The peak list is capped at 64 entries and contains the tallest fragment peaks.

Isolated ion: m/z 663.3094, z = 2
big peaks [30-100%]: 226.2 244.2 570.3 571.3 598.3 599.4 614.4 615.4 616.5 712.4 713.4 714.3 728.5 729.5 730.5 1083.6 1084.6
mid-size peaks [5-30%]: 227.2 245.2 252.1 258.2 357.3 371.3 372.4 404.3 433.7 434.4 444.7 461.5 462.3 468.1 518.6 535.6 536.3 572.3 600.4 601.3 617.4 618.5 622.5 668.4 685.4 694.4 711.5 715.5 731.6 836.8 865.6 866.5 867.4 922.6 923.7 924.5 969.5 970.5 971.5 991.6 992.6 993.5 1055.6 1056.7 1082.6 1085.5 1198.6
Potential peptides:
1) C(+39.99)LFGHNPC(+57.02)LPK 75%
2) something unlisted 25%
Measured neutral mass: 1324.604 Da
Matched peaks: 226.2 = y2-H2O; 244.2 = y2; 357.3 = y3; 404.3 = b3; 535.6 = y9^2; 598.3 = b5; 614.4 = y5; 694.4 = b6-H2O; 711.5 = y6-NH3; 712.4 = b6; 728.5 = y6; 865.6 = y7; 922.6 = y8; 969.5 = b8; 1082.6 = b9

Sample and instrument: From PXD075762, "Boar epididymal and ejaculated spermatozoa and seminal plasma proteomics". The analysed material came from Sus scrofa domesticus. Sample conditions: strain: Pietrain; material: epididymal spermatozoa; health: mature fertile; fraction: gel band 14; extract: SDS extraction, SDS-PAGE in-gel tryptic digest. The peptides result from digestion with trypsin. The peptide ions were fragmented by CID; the mass spectrometer was LTQ Orbitrap Velos. Fragment masses are of low resolution, good to about 0.5 m/z.